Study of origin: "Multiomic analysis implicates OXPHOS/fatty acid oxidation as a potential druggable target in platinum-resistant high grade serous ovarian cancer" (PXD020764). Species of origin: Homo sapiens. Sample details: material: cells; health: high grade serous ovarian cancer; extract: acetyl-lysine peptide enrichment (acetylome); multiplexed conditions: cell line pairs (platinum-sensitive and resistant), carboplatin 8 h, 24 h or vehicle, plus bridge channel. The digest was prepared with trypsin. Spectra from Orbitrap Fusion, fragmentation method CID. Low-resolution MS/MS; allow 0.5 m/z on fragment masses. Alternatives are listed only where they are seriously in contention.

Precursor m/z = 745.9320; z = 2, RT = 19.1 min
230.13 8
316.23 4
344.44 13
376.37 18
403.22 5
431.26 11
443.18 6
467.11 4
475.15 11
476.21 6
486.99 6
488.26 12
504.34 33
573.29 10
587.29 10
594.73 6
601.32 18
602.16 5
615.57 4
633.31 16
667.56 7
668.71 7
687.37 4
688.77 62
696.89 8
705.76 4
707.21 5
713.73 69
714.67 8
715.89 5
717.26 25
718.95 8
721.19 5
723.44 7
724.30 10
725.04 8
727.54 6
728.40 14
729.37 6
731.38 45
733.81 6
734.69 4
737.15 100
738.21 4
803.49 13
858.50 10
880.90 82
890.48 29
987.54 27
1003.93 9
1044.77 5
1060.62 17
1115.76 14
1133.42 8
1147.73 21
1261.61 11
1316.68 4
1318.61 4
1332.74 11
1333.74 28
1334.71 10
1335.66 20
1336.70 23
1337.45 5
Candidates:
* (tmt)-NSGLSK(ac)EQK(tmt) | confident, 99%
Modifications: a TMT 6/10/11-plex tag on the N-terminus, acetylation on K6 and a TMT 6/10/11-plex tag on K9 | Formula: C58[13C]8H113N15[15N]2O21 | Mass error: -0.8 ppm | Protein match: Histone acetyltransferase KAT7 (KAT7, O95251) | Taxon: Homo sapiens | Neutral mass: 1489.849 Da | Order taken from the database: none
Peak annotations: 376.37 y1, 504.34 y2, 633.31 y3, 803.49 y4, 890.48 y5, 1060.62 y7, 1147.73 y8, 431.26 b2, 488.26 b3, 601.32 b4, 858.50 b6, 987.54 b7, 316.23 a1, 403.22 a2, 737.15 precursor-H2O^2, 602.16 b4 M+1